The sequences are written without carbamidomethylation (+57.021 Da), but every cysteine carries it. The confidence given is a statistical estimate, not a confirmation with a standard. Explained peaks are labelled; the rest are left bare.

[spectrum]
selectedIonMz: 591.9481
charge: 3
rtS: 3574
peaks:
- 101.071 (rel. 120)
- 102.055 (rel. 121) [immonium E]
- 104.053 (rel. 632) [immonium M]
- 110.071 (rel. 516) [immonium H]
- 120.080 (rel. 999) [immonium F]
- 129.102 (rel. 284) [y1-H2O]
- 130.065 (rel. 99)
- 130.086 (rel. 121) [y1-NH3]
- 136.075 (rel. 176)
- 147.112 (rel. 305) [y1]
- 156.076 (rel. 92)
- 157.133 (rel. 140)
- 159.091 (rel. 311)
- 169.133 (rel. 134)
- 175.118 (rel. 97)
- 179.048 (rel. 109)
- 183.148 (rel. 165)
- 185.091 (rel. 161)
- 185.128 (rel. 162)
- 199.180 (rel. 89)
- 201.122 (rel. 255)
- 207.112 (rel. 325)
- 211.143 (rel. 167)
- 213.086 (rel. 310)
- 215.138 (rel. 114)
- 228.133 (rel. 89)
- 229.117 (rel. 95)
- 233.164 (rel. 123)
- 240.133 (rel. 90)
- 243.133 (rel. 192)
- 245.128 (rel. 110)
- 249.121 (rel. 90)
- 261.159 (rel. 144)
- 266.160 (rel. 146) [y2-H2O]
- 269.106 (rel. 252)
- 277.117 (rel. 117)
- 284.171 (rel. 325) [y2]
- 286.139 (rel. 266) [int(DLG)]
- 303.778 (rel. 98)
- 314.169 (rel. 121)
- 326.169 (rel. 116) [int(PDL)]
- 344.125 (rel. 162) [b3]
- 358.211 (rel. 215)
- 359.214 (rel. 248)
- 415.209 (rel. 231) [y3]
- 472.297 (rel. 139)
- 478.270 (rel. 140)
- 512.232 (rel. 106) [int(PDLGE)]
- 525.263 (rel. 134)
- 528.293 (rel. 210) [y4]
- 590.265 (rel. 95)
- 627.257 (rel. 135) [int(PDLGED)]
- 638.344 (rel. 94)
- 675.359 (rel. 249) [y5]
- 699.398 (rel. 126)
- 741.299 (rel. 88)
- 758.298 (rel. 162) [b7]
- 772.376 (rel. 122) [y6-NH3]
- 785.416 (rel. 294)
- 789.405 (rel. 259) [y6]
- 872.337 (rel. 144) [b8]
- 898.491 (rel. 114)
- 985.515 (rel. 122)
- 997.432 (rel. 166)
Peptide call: MPDLGEDNLNFIMHK
Match confidence: 0.99
Alternatives: none
Mods: none; Formula: C77H120N20O24S2; Error: -0.1 ppm; Backbone bonds with an ion: 9 of 14; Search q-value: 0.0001; Observed mass: 1772.822 Da; Order not shown by the fragments: M1-D3, L4-D7

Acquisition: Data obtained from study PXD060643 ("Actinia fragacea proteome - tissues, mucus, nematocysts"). Organism: Actinia fragacea. Recorded for this sample: extract: SDT buffer protein extract, trypsin digest. Protein digestion was performed with trypsin. Instrument = Q Exactive HF; fragmentation = HCD.